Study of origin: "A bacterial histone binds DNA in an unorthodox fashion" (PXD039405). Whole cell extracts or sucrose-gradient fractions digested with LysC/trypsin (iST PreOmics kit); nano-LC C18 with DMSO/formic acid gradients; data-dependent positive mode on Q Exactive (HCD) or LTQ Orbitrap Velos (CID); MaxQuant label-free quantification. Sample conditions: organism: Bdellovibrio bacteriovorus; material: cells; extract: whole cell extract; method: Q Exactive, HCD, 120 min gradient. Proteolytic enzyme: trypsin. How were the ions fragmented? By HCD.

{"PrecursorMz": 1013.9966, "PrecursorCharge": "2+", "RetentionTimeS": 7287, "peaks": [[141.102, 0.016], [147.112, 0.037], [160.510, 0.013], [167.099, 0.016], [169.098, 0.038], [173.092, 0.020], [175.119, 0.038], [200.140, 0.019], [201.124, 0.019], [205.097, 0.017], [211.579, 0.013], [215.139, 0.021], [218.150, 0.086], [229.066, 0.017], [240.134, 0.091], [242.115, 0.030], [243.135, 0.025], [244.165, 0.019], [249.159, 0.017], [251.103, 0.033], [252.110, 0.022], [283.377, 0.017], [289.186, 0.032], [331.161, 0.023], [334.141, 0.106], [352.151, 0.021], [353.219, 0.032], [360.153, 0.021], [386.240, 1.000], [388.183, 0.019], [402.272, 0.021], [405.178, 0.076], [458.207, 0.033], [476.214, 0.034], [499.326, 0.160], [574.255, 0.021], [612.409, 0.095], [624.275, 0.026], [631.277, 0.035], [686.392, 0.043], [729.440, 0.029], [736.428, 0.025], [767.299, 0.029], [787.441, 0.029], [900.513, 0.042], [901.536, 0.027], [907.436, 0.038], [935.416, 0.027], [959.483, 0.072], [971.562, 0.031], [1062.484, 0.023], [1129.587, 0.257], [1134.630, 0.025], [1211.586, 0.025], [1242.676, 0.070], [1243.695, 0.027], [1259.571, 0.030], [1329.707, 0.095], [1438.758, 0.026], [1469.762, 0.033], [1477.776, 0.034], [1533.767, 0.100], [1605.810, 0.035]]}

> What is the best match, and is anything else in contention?
1) YSTAAGM[Oxidation]SIGIDDMVIPAAK (prob. 99%)

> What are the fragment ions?
141.102: int PA-CO | 147.112: y1 | 169.098: int PA | 173.092: int TA | 200.140: y2-H2O | 201.124: y2-NH3 | 218.150: y2 | 240.134: int PAA | 251.103: b2 | 289.186: y3 | 331.161: int STAA | 334.141: b3-H2O | 352.151: b3 | 353.219: int IPAA | 386.240: y4 | 405.178: b4-H2O | 476.214: b5-H2O | 499.326: y5 | 729.440: y7 | 767.299: b8-H2O | 959.483: y9 | 1129.587: y11 | 1242.676: y12 | 1329.707: y13 | 1469.762: y15-CH4SO | 1533.767: y15

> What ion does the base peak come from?
The identity of the m/z 386.240 peak is y4: the last 4 residues (PAAK), charge 1+.

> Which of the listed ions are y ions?
y1, y2, y3, y4, y5, y7, y9, y11, y12, y13 and y15.

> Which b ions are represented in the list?
b2 and b3.

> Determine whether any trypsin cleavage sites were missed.
None.